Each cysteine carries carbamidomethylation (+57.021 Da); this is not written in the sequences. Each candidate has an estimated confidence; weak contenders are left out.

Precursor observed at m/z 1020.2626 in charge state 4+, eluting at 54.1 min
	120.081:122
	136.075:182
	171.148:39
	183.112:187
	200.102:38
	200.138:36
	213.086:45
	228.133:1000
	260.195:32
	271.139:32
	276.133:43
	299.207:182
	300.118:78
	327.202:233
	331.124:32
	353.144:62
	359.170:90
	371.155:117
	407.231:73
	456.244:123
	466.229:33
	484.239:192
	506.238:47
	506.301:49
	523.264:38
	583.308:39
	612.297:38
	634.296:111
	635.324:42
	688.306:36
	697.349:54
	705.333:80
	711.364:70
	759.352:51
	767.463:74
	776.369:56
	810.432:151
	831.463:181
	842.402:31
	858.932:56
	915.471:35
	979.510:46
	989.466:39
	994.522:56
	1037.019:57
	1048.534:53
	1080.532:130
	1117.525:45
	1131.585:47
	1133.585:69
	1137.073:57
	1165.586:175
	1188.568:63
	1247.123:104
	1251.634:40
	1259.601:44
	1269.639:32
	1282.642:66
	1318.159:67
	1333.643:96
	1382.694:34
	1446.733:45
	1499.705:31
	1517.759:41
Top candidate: GAVVPDSALPFNFQAAYGLSDQLAQAISDHYPVEVM[Oxidation]LK - 99%
Modified residues: oxidation on M36; Calculated monoisotopic mass: 4077.0194 Da; Matched intensity: 80%; Bond coverage: 23 of 37; Protein match: Deoxyribonuclease-1 (DNASE1, P24855); Protein's organism: Homo sapiens; Neutral mass: 4077.021 Da; Order not fixed by the main ion series: G1-V3, P5-A8, P10-Q14, A24-Q25, S28-D29, P32-E34, L37-K38
Labelled peaks: Imm-F at 120.081, Imm-Y at 136.075, internal QA at 200.102, a3 at 200.138, internal PD at 213.086, b3 at 228.133, y2 at 260.195, internal QAA at 271.139, internal FQ at 276.133, a4 at 299.207, internal PDS at 300.118, b4 at 327.202, internal SDQ at 331.124, internal PFN at 359.170, internal PDSA at 371.155, y3 at 407.231, internal PDSAL at 484.239, internal PFNF at 506.238, y4 at 506.301, internal PFNFQ at 634.296, b8 at 697.349, internal PFNFQA at 705.333, y7-CH4SO at 767.463, b9 at 810.432, y7 at 831.463, y15^2 at 858.932, y16^2 at 915.471, y17^2 at 979.510, y8 at 994.522, y18^2 at 1037.019, y19-CH4SO^2 at 1048.534, y19^2 at 1080.532, y9 at 1131.585, y21-CH4SO^2 at 1133.585, y20^2 at 1137.073, y21^2 at 1165.586, y22^2 at 1247.123, y11-CH4SO at 1269.639, y23^2 at 1282.642, y24^2 at 1318.159, y11 at 1333.643, y12 at 1446.733, y13 at 1517.759

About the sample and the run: The sample material stems from Homo sapiens. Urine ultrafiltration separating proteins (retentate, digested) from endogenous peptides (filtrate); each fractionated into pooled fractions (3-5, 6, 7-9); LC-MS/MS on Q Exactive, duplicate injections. Conditions of this sample: material: urine; clinical group: healthy; extract: protein fraction (ultrafiltration retentate, digested); fraction: fraction 3-5; method: LC-MS/MS, Q Exactive. Tandem mass spectra were obtained by HCD.